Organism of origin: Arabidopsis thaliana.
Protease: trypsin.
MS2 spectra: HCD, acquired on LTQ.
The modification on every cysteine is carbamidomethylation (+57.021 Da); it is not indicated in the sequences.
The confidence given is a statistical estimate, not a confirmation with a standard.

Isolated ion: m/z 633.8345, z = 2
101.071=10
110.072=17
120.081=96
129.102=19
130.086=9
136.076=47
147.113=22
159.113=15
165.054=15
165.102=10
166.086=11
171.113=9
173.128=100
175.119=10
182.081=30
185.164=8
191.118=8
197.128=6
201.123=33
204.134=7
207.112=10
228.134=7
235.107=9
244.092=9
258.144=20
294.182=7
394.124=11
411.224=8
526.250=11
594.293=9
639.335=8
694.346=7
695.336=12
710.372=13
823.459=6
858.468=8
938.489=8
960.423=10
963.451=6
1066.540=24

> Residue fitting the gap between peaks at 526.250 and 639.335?
The step is 113.085; leucine or isoleucine (L/I) has residue mass 113.084 and matches it.

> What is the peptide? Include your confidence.
1) SLGADLAIDYTK [confident]

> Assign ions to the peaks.
a2	173.128
imm Y	136.076
b2	201.123
y10	1066.540
y1	147.113
b3	258.144
y1-18	129.102
y6	710.372
y4	526.250
y1-17	130.086
internal LG	171.113
internal GAD	244.092
y5	639.335
y8	938.489
y3	411.224
y7	823.459

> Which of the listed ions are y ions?
y1, y3, y4, y5, y6, y7, y8 and y10.

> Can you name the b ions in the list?
b2 and b3.

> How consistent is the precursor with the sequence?
The calculated m/z is 633.8324, so the error is +3.2 ppm.

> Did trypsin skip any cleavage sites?
No, none.